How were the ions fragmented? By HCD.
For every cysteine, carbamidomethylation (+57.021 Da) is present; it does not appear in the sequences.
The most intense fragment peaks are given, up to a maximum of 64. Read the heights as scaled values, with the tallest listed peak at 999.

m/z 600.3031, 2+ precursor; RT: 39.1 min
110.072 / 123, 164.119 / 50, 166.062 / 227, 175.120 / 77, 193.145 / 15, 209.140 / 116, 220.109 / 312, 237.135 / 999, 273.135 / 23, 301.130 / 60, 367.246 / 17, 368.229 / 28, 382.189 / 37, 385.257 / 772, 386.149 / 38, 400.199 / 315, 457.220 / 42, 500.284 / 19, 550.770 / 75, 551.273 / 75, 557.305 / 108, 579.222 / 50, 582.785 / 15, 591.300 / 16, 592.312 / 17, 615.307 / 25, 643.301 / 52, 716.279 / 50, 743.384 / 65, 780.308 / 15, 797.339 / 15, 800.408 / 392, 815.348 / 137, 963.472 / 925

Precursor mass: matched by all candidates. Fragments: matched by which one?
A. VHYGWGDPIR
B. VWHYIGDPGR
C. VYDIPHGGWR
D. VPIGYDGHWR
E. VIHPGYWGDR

Answer: A

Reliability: 99%
Matched peaks: 110.07 H immonium | 175.12 y1 | 209.14 a2 | 237.14 b2 | 273.14 internal-HY-28 | 301.13 internal-HY | 367.25 y3-18 | 368.23 y3-17 | 382.19 b3-18 | 385.26 y3 | 400.20 b3 | 457.22 b4 | 500.28 y4 | 550.77 y9^2+ | 551.27 y9^2+ isotope | 557.31 y5 | 591.30 prec-18^2+ | 615.31 a5 | 643.30 b5 | 743.38 y6 | 797.34 b7-18 | 800.41 y7 | 815.35 b7 | 963.47 y8